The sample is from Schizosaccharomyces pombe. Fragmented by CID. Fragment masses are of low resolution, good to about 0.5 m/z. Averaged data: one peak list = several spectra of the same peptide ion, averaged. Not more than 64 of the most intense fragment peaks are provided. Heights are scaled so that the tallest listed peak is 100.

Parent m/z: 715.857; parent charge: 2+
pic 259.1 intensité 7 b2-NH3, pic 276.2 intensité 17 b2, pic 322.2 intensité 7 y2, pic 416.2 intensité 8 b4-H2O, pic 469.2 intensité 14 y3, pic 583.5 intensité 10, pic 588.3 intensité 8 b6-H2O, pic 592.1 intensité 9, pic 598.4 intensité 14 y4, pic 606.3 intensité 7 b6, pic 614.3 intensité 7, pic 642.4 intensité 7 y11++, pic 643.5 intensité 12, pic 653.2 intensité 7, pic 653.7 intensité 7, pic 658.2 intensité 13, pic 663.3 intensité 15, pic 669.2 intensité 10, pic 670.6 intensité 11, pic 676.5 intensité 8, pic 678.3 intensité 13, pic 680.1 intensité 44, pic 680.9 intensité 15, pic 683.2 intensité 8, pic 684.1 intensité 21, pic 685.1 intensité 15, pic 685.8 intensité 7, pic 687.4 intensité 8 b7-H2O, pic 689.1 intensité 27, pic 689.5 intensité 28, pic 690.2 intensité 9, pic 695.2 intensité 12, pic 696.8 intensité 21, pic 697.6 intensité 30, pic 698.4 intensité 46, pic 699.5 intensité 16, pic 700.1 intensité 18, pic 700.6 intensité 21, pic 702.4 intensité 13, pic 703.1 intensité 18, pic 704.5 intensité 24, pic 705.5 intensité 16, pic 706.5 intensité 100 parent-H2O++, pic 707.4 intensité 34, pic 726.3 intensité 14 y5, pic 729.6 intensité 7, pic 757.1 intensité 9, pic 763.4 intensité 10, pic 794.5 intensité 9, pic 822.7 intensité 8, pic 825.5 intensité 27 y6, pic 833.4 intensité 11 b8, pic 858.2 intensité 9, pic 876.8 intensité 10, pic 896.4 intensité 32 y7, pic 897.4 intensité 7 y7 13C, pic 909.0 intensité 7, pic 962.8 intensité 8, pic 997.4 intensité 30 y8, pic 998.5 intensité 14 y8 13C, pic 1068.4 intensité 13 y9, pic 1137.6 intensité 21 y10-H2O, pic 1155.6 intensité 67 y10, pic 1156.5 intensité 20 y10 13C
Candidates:
1. FQSATAVQEFFR (confidence 0.99)
Modifications: none
Explained intensity: 41%
Cleavages seen: 10 of 11
Protein: Nonsense-mediated mRNA decay protein 3 (upf3, Q10267)
Protein positions: 65-76
Organism: Schizosaccharomyces pombe